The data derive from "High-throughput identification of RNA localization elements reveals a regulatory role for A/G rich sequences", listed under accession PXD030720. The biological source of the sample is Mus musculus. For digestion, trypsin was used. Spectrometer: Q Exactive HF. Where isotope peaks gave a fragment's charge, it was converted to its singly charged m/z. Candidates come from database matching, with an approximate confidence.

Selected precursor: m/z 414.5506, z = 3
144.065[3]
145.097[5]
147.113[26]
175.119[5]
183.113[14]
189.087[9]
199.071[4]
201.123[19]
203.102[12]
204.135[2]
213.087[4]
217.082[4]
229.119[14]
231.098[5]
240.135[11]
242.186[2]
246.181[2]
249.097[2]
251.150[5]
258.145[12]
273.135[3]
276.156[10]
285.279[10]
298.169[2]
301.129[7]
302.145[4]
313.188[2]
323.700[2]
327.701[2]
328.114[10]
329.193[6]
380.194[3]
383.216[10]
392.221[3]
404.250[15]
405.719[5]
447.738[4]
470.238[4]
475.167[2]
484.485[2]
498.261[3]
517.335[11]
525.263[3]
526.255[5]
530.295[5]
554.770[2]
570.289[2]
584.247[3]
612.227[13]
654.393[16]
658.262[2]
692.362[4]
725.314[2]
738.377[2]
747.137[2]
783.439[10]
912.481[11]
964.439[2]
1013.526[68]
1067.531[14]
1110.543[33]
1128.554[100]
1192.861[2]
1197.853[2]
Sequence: LDTEEHLKEK (secure, 99%)
Modified residues: none; Elemental formula: C53H88N14O20; Precursor mass error: +0.0 ppm; Share of listed intensity explained: 72%; Cleavages seen: 9 of 9; Source protein: Polyribonucleotide nucleotidyltransferase 1, mitochondrial (Pnpt1, Q8K1R3); Position in protein: 318-327; Protein's organism: Mus musculus; Observed mass: 1240.630 Da; Residues the ladder does not order: none
Labelled peaks:
y9	1128.554
y8	1013.526
y9-H2O	1110.543
y1	147.113
a2	201.123
y5	654.393
y3	404.250
b2	229.119
TE-CO internal	203.102
y2-H2O	258.145
y4	517.335
y7	912.481
y6	783.439
y2	276.156
y6-H2O(2+)	383.216
DT-CO internal	189.087
HL internal	251.150
TE internal	231.098
TE-H2O internal	213.087
DT-H2O internal	199.071
y7-H2O(2+)	447.738
DT internal	217.082
y8-H2O(2+)	498.261
EHL internal	380.194
y6(2+)	392.221
y5(2+)	327.701
b6	725.314
LK internal	242.186
DTEE internal	475.167